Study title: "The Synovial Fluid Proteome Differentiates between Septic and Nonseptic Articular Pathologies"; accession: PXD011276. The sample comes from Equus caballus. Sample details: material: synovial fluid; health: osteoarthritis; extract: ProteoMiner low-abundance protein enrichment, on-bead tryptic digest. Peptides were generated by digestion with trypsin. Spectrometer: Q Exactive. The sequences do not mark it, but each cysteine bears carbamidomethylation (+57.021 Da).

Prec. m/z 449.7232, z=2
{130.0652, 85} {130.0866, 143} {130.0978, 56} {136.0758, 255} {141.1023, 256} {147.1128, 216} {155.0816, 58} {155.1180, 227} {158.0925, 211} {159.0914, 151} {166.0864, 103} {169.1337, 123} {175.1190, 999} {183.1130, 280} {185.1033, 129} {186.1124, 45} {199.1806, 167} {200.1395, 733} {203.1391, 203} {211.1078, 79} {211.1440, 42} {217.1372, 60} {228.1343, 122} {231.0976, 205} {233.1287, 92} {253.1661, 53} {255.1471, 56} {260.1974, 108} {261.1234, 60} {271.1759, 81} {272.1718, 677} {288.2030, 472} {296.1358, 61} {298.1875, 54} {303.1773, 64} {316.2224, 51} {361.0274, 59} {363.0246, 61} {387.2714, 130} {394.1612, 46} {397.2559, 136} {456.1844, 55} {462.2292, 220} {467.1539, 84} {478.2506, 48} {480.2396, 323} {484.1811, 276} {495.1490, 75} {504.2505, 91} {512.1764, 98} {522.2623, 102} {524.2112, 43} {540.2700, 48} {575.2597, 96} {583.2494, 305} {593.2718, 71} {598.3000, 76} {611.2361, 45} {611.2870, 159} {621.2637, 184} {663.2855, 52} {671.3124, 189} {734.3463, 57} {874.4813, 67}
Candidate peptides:
1. NIMEVLR with an aluminium ion in place of three protons (+23.958 Da); the site is not settled, probability 0.90
Peak annotations:
mz,ion
175.12,y1
200.14,a2
288.20,y2
484.18,a4
158.09,y1-17
671.31,y5
387.27,y3
228.13,b2
522.26,y4-18
512.18,b4
271.18,y2-17
211.11,b2-17
495.15,b4-17
540.27,y4